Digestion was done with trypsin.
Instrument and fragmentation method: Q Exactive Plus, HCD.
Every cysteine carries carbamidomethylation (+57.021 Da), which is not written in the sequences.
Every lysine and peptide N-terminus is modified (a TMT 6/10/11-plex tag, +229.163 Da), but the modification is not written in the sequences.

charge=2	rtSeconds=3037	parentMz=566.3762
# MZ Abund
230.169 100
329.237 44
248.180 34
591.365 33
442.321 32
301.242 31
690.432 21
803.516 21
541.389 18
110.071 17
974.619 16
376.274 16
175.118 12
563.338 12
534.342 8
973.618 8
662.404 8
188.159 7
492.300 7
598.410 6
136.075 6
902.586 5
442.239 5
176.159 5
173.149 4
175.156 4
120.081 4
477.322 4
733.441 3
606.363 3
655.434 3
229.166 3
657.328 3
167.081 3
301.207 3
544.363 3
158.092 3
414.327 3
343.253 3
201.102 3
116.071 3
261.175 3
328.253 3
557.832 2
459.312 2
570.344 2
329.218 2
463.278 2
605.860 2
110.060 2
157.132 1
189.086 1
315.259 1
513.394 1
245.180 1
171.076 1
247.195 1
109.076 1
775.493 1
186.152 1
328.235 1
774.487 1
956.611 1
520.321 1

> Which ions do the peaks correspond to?
intact tag = 230.169, b_1 = 329.237, y_4 = 591.365, b_2 = 442.321, a_1 = 301.242, y_5 = 690.432, y_6 = 803.516, b_3 = 541.389, y_1 = 376.274, y_3 = 534.342, b_4 = 598.410, y_2 = 477.322, b_5 = 655.434, a_2 = 414.327, y_2-H2O = 459.312, a_3 = 513.394

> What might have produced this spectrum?
VLVGGTK [99%]

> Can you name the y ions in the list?
y1, y2, y3, y4, y5 and y6.

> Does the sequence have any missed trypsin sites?
None.

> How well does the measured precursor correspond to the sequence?
Calculated m/z: 566.3787; error: -4.5 ppm.

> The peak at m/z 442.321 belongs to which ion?
It is b_2 at m/z 442.321: the first 2 residues (VL), charge 1+.